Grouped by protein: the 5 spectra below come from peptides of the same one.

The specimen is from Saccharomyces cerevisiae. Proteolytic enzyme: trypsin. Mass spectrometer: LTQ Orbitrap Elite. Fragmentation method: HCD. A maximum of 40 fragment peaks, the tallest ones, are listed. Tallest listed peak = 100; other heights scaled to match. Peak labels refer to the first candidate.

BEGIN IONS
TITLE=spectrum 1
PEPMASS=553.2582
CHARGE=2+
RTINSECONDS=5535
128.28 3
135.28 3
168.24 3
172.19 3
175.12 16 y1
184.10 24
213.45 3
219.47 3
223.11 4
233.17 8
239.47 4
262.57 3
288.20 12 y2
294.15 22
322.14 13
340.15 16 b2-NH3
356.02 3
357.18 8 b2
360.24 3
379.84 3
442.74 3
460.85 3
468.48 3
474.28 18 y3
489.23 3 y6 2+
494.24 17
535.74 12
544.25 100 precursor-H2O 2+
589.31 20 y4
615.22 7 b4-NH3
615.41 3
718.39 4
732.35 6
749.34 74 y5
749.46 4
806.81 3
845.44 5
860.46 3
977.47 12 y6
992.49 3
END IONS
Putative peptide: QK[Succinyl]C[Carbamidomethyl]DWLR (prob. 99%)

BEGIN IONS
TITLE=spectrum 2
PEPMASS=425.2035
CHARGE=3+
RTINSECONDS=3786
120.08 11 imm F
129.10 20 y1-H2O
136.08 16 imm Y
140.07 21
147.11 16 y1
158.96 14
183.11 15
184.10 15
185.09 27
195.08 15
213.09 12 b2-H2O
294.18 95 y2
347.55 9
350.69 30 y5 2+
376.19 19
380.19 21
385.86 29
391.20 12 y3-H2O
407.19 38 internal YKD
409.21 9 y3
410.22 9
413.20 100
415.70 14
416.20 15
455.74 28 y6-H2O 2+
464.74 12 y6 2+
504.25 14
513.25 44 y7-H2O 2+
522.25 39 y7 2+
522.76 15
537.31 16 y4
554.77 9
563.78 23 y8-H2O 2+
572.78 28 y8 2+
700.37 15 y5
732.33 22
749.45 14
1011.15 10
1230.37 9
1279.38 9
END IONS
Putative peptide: ETDK[Succinyl]YKDFK (prob. 99%)

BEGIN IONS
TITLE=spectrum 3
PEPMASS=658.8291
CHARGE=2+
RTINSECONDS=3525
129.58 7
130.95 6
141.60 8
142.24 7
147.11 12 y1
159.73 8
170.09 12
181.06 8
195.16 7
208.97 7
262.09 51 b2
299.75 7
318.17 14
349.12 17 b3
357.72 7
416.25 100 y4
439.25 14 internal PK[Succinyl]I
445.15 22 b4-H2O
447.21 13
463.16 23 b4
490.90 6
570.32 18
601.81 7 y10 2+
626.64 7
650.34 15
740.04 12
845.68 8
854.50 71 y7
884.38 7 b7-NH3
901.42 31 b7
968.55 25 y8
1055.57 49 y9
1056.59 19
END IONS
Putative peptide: NM[Oxidation]SNPK[Succinyl]IPATK (prob. 99%)

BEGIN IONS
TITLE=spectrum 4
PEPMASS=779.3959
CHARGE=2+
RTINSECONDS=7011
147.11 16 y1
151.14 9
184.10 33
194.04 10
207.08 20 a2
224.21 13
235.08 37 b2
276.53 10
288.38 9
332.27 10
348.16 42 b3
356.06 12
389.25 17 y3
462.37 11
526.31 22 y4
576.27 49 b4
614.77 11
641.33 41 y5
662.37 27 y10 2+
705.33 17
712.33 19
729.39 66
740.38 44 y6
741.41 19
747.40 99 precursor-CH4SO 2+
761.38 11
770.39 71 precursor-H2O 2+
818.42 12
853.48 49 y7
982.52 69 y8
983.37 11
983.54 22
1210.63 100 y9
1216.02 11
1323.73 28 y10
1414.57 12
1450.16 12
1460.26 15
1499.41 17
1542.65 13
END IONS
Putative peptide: M[Oxidation]SLK[Succinyl]EIVDHLEK (prob. 99%)

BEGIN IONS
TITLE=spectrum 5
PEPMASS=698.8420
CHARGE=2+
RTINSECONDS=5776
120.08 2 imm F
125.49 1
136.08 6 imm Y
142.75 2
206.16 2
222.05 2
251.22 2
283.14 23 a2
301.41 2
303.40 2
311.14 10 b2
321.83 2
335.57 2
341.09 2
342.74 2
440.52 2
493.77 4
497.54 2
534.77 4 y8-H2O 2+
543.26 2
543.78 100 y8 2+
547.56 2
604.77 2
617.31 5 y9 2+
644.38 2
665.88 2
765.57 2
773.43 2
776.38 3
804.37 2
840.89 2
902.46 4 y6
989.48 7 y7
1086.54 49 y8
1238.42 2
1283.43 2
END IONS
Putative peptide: YFPSEEK[Succinyl]LQR (prob. 99%)

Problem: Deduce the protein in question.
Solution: 2-oxoglutarate dehydrogenase, mitochondrial (KGD1, P20967).

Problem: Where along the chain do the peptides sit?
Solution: NMSNPKIPATK (77-87), MSLKEIVDHLEK (195-206), QKCDWLR (223-229), YFPSEEKLQR (802-811), ETDKYKDFK (971-979).

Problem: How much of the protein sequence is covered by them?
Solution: 5% (49 of 1014 residues).